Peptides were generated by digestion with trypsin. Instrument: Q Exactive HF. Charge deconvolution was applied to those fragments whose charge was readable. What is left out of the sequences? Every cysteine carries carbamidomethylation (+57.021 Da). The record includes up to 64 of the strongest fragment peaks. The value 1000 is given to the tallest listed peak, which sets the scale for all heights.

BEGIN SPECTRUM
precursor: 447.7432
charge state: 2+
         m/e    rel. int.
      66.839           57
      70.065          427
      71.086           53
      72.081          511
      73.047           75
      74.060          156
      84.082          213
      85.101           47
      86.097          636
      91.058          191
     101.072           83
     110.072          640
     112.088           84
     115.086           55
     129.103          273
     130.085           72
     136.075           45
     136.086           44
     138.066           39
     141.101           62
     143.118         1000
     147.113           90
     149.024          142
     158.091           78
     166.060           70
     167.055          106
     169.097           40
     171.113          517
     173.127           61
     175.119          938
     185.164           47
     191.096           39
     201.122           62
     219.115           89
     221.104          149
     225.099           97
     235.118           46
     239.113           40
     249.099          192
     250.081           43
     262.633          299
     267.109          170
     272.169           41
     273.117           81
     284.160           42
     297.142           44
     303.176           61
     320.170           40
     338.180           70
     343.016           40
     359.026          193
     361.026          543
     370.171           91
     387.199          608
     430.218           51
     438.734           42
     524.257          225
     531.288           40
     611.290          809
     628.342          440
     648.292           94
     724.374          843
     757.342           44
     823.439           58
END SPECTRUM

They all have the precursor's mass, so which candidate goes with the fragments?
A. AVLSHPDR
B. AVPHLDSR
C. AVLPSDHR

(A)
The b and y ions that match come to 9 for A, 4 for B and 5 for C.

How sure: 99%
Explained peaks: {"70.07": "immonium P", "72.08": "immonium V", "86.10": "immonium L/I", "110.07": "immonium H", "112.09": "immonium R-NH3", "143.12": "a2+", "158.09": "y1-NH3+", "171.11": "b2+", "173.13": "int. LS-CO", "175.12": "y1+", "201.12": "int. LS", "225.10": "int. SH", "235.12": "int. HP", "262.63": "y4++", "273.12": "y2-NH3+", "297.14": "y5-H2O++", "303.18": "b6++", "320.17": "int. LSH-H2O", "338.18": "int. LSH", "370.17": "y3-NH3+", "387.20": "y3+", "438.73": "p-H2O++", "524.26": "y4+", "611.29": "y5+", "724.37": "y6+", "823.44": "y7+"}